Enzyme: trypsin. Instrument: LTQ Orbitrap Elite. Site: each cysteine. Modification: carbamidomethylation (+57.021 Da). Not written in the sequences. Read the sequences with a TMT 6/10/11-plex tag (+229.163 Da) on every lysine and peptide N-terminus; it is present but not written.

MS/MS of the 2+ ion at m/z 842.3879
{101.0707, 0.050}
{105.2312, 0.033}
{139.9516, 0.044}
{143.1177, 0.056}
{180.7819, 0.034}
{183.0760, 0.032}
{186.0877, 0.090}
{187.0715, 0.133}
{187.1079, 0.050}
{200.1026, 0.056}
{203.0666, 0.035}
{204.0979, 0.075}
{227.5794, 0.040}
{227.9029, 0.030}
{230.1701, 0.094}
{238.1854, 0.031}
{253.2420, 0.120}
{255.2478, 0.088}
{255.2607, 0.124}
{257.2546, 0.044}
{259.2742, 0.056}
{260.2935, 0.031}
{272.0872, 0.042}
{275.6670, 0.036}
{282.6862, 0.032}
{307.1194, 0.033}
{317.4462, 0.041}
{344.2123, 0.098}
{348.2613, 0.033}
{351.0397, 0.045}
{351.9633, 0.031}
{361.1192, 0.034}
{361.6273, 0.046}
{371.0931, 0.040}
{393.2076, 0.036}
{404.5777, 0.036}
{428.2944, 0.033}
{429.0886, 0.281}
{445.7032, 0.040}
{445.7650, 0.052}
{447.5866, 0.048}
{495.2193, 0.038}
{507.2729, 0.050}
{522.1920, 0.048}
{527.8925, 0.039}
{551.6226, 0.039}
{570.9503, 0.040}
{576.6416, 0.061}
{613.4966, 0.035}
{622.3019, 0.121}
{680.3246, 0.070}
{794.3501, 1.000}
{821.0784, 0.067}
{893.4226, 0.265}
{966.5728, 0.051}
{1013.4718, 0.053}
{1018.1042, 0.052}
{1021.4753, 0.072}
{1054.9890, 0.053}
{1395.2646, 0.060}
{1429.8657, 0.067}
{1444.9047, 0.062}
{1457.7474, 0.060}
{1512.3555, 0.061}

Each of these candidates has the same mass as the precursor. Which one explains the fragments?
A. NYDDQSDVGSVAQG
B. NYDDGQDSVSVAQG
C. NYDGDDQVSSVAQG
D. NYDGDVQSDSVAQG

D

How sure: 0.99
Peaks accounted for: 101.07 [immonium Q], 186.09 [y2-H2O], 187.07 [y2-NH3], 204.10 [y2], 230.17 [whole tag], 344.21 [b1], 507.27 [b2], 622.30 [b3], 794.35 [b5], 893.42 [b6], 1021.48 [b7]